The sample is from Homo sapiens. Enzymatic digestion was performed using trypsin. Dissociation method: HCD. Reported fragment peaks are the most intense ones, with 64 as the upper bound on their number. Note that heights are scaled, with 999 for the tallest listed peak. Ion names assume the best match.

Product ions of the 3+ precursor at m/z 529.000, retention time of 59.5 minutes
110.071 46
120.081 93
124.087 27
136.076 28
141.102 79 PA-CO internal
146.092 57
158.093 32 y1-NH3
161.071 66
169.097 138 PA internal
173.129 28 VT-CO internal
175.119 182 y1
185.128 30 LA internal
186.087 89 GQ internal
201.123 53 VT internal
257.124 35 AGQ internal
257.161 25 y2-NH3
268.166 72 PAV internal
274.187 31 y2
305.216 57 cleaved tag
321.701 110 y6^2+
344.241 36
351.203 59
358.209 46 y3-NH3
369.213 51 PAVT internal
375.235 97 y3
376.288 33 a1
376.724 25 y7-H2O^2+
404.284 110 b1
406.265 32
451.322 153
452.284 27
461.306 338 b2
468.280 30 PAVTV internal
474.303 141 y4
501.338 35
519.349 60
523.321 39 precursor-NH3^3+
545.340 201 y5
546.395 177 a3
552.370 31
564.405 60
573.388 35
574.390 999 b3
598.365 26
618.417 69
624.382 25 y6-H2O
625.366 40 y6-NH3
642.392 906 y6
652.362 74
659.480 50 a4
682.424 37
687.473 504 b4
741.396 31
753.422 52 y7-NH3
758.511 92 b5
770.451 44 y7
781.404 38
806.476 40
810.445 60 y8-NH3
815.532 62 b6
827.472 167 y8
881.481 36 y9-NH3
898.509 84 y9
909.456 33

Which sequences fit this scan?
[TMTpro]-VGLLAGQPAVTVR - confident